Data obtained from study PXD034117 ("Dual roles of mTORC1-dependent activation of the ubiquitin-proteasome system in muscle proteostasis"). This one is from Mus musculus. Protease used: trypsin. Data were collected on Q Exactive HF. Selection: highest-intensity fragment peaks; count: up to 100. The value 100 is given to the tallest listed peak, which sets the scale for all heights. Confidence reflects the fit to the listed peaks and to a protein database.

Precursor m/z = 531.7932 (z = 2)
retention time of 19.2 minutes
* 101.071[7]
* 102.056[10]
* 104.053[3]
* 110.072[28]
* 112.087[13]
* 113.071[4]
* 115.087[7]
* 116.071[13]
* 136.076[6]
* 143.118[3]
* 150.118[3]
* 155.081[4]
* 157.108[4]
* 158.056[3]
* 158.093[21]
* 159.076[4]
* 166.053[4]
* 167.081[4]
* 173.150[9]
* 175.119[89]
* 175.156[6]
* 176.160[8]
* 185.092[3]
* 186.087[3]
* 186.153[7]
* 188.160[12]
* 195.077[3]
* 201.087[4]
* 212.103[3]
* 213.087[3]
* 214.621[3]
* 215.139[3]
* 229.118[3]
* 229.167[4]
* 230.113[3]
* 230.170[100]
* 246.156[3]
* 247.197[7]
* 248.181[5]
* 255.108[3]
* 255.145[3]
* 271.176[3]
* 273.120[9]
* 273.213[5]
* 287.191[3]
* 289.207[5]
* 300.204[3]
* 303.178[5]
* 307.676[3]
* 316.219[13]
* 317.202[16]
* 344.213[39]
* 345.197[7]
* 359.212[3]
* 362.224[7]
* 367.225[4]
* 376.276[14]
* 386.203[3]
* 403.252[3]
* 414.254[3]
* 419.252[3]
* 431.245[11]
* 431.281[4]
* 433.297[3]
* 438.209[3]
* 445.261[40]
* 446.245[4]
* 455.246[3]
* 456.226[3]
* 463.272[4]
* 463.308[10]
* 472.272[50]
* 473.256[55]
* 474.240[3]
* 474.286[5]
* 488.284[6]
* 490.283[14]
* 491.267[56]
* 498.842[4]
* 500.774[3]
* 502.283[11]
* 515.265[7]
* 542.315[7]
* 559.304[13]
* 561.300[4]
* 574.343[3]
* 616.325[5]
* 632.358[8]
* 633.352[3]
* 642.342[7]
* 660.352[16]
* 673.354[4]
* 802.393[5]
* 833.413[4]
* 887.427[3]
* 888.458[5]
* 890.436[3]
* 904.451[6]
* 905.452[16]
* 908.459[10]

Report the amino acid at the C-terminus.
Arginine, symbol R.

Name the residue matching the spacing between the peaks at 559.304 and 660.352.
The observed gap, 101.048, agrees with the residue mass of threonine (T), 101.048.

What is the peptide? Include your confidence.
(tmt)-SNAGTLDR
Estimated confidence: 0.95

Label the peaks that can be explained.
R-NH3 immonium 112.087, y1-H2O 157.108, y1-NH3 158.093, y1 175.119, internal-AGT-H2O 212.103, internal-AGT 230.113, intact tag 230.170, y2-NH3 273.120, a1 289.207, b1 317.202, y3-NH3 386.203, a2 403.252, b2 431.245, a3 474.286, b3 502.283, b4 559.304, y5 561.300, a5 632.358, b5-H2O 642.342, b5 660.352, b7 888.458